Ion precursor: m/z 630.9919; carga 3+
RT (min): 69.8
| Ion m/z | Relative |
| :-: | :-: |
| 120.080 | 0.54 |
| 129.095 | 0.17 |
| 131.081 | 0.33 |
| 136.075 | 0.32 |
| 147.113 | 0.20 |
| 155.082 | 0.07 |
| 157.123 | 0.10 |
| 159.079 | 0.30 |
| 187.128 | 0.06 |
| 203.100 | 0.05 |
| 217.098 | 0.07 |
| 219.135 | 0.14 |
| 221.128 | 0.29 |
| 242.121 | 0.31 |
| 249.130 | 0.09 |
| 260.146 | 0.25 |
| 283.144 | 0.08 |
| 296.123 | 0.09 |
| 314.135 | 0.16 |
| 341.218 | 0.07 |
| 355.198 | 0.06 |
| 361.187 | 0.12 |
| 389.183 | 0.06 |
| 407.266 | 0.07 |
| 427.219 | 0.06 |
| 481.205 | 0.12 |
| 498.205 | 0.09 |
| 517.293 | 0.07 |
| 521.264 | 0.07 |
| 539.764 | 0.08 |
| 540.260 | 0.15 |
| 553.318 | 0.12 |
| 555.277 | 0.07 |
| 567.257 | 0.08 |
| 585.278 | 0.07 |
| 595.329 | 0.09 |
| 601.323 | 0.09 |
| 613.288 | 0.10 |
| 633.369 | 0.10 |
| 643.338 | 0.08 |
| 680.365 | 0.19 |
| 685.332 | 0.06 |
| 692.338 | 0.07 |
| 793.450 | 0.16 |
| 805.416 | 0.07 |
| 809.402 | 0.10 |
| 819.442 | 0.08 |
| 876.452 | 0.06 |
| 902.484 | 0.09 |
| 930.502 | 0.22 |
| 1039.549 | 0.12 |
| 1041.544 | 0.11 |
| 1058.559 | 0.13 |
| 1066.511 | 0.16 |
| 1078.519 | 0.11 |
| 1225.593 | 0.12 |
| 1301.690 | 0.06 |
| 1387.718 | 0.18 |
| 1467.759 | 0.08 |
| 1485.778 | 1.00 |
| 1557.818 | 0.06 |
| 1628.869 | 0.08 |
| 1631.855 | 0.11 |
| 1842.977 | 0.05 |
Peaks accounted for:
120.080	immonium F
131.081	a2
147.113	y1
159.079	b2
296.123	int PSE-18
314.135	int PSE
389.183	b4-18
407.266	y3
427.219	int PSEI
521.264	y9-17(2+)
555.277	int PSEIQ
680.365	y6
685.332	b13(2+)
692.338	int PSEIQH
793.450	y7
902.484	y16(2+)
930.502	y8
1041.544	y9-17
1058.559	y9
1387.718	y12
1467.759	y13-17
1631.855	y14
Interpretation: SATFPSEIQHLASDFLK
Chance of being right: 99%
Modified residues: none; Chemical formula: C86H131N21O27; Share of listed intensity explained: 38%; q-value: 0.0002; Precursor neutral mass: 1889.954 Da

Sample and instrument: The proteins were cleaved with trypsin.